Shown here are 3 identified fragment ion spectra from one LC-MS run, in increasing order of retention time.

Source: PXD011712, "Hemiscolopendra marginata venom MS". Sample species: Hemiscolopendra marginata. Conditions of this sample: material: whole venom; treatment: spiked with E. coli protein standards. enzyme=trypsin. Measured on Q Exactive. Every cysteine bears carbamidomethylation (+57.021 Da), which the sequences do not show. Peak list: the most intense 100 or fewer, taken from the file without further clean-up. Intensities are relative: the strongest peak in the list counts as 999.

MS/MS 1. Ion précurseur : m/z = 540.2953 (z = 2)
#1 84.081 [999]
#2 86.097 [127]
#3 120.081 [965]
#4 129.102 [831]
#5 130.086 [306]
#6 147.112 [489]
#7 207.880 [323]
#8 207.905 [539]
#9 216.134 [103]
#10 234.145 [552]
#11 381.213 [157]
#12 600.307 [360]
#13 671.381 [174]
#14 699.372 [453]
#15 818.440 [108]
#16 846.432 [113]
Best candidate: TRGDAVVFSK
Match probability: 0.90
Modifications: none | Calculated monoisotopic mass: 1078.5771 Da | Measured neutral mass: 1078.576 Da
Matched peaks: 84.081 [immonium K-NH3], 120.081 [immonium F], 129.102 [y1-H2O], 234.145 [y2], 147.112 [y1], 699.372 [b7], 600.307 [b6], 130.086 [y1-NH3], 671.381 [a7], 381.213 [y3], 846.432 [b8], 216.134 [y2-H2O]

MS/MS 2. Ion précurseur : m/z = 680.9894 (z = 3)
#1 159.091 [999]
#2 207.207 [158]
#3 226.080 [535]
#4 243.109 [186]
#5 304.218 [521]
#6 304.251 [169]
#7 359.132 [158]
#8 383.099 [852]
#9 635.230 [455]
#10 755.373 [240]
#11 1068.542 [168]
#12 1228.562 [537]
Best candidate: NQIGDWVCLAEHESNLR
Match probability: 0.90
Modifications: only the fixed ones | Calculated monoisotopic mass: 2039.9483 Da | Measured neutral mass: 2039.946 Da
Matched peaks: 159.091 [immonium W], 1228.562 [y10], 226.080 [b2-NH3], 755.373 [y6], 243.109 [b2], 1068.542 [y9], 359.132 [GDW internal]

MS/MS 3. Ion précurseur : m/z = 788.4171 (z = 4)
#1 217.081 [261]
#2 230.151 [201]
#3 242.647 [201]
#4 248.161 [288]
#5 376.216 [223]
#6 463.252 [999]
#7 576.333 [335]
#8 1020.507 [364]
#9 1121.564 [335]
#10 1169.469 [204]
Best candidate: TKLGDERFVDLAEIISELTSEEVISQTK
Match probability: 0.90
Modifications: none | Calculated monoisotopic mass: 3149.6344 Da | Measured neutral mass: 3149.639 Da
Matched peaks: 463.252 [y4], 1020.507 [y9], 576.333 [y5], 1121.564 [y10], 248.161 [y2], 217.081 [SE internal], 376.216 [y3], 230.151 [b2]